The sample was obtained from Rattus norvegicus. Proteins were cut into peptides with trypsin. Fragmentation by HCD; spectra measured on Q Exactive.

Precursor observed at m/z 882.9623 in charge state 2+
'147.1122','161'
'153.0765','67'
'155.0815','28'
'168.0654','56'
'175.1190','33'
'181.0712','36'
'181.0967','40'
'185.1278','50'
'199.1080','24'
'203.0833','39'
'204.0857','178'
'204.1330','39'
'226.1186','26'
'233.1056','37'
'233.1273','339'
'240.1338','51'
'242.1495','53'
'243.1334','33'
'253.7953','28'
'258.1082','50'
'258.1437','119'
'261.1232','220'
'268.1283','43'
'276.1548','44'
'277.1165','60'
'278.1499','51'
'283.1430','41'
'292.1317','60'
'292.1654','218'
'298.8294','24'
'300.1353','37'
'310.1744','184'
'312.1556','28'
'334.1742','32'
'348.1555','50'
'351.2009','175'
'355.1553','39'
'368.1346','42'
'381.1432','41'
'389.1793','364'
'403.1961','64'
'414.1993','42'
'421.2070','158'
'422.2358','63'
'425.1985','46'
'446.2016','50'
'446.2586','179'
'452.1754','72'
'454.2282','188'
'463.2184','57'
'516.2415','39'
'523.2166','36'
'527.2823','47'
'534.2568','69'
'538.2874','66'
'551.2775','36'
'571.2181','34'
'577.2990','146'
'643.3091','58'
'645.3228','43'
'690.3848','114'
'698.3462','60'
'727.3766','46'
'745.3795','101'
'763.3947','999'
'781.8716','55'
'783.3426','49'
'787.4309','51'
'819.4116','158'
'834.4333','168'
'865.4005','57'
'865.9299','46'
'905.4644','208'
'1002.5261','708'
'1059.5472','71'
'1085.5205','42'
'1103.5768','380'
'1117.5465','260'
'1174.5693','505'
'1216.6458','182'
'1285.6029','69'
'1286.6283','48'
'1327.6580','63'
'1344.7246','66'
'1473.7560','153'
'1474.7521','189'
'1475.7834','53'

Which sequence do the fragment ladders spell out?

The neutral mass calculated from the precursor m/z 882.9623 and charge 2+ is 1763.910 Da.

y ions in order from the C-terminus, measured from water plus a proton (19.018):
y1 147.1122: +128.0944 = K
y2 276.1548: +129.0426 = E
y4 446.2586: +170.1038 = a gap (could be A + V, or G + L/I, in either order)
y5 577.2990: +131.0404 = M
y6 690.3848: +113.0858 = L/I
y8 905.4644: +215.0796 = a gap (could be N + T, or Q + S, in either order)
y9 1002.5261: +97.0617 = P
y10 1103.5768: +101.0507 = T
y11 1216.6458: +113.0690 = L/I
y13 1473.7560: +257.1102 = a gap (could be A + W, or E + Q, in either order)
Subtract the last y ion from the whole peptide (MH+): 291.16 = a gap (could be K + Y, in either order)

From the N-terminus, the b series, with one proton (1.007) as its origin:
b2 292.1654: +291.1581 = a gap (could be K + Y, in either order)
b3 421.2070: +129.0416 = E
b? 763.3947: +342.1877 = a gap (could be R + W, in either order)

Between the cleavages of b 421.2070 and y 1216.6458, by the precursor mass: 128.07 = Q

These steps get as far as <291.1581>EQLTP<215.0796>LM<170.1038>EK, leaving the gaps open. I and L are not distinguished.

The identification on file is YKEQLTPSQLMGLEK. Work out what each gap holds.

Gap 291.1581 -> YK (291.158)
Gap 215.0796 -> SQ (215.091)
Gap 170.1038 -> GL (170.106)
The whole peptide comes to 1763.913 Da, against 1763.910 measured.

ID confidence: 99%
Marked peaks: y1 = 147.11; y2 = 276.15; y4 = 446.26; y5 = 577.30; y6 = 690.38; y8 = 905.46; y9 = 1002.53; y10 = 1103.58; y11 = 1216.65; y12 = 1344.72; y13 = 1473.76; b2 = 292.17; b3 = 421.21; b6 = 763.39; b13++ = 745.38; y2-H2O = 258.14; b3-H2O = 403.20; b5-NH3 = 645.32; int(TP-H2O) = 181.10; int(TP) = 199.11; int(QL) = 242.15; int(LE) = 243.13; int(EQ) = 258.11; int(TPSQ) = 414.20; y13 iso1 = 1474.75